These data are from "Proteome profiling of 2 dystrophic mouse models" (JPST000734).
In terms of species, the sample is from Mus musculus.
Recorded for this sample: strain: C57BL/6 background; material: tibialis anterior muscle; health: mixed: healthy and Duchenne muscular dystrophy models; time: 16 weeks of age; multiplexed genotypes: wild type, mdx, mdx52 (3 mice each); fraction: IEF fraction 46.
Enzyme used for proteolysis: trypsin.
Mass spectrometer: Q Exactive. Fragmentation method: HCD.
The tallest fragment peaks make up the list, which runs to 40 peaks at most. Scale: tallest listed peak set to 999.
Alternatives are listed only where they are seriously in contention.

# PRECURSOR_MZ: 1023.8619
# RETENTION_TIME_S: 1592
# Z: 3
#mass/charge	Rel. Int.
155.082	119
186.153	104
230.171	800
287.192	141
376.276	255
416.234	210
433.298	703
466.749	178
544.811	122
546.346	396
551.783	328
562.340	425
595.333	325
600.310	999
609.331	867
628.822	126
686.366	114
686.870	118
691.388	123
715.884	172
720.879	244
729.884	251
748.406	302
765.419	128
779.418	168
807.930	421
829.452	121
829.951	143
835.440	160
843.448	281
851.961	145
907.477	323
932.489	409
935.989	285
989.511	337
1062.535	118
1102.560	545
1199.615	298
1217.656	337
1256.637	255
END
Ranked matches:
* [TMT6plex]-GESGNK[TMT6plex]GEPGSVGAQGPP[Oxidation]GPSGEEGK[TMT6plex] (confidence 90%)
Modified residues: a TMT 6/10/11-plex tag on the N-terminus, a TMT 6/10/11-plex tag on K6, oxidation on P18 and a TMT 6/10/11-plex tag on K26 | Chemical formula: C120[13C]12H212N33[15N]3O47 | Theoretical neutral mass: 3068.5619 Da | Matched intensity: 86% | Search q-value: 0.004 | From protein: Collagen alpha-2(I) chain (Col1a2, Q01149) | Residues: 361-386 | Taxon: Mus musculus | Measured neutral mass: 3068.564 Da
What each peak is: 155.082 [internal PG]; 230.171 [whole tag]; 287.192 [b1]; 376.276 [y1]; 416.234 [b2]; 433.298 [y2]; 466.749 [y7++]; 544.811 [b7++]; 551.783 [y9++]; 562.340 [y3]; 600.310 [y10++]; 609.331 [b8++]; 628.822 [y11++]; 686.366 [b10++]; 686.870 [b10++ M+1]; 691.388 [y4]; 720.879 [b11-H2O++]; 729.884 [b11++]; 748.406 [y5]; 779.418 [b12++]; 807.930 [b13++]; 835.440 [y6]; 843.448 [b14++]; 907.477 [b15++]; 932.489 [y7]; 935.989 [b16++]; 989.511 [y8]; 1102.560 [y9]; 1199.615 [y10]; 1217.656 [b8]; 1256.637 [y11]